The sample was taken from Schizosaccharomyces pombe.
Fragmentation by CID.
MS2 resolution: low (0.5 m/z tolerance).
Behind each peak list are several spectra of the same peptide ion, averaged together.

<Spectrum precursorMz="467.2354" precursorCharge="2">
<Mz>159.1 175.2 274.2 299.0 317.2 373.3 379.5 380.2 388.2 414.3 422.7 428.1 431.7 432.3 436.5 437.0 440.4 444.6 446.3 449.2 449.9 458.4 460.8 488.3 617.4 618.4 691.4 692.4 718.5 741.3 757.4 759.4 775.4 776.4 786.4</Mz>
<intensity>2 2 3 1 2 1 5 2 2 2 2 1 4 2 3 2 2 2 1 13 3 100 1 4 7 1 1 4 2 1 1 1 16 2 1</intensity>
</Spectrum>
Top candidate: ASGTEDVVR (0.99)
Mods: none | Theoretical neutral mass: 932.4563 Da | Intensity explained: 75% | Stretches of unproven order: none
Peak assignments:
| m/z | ion |
|---|---|
| 458.4 | precursor-H2O²⁺ |
| 775.4 | y7 |
| 617.4 | y5 |
| 488.3 | y4 |
| 431.7 | y8²⁺ |
| 274.2 | y2 |
| 317.2 | b4 |
| 776.4 | y7 13C |
| 159.1 | b2 |
| 718.5 | y6 |
| 388.2 | y7²⁺ |
| 175.2 | y1 |
| 618.4 | y5 13C |
| 373.3 | y3 |
| 759.4 | b8 |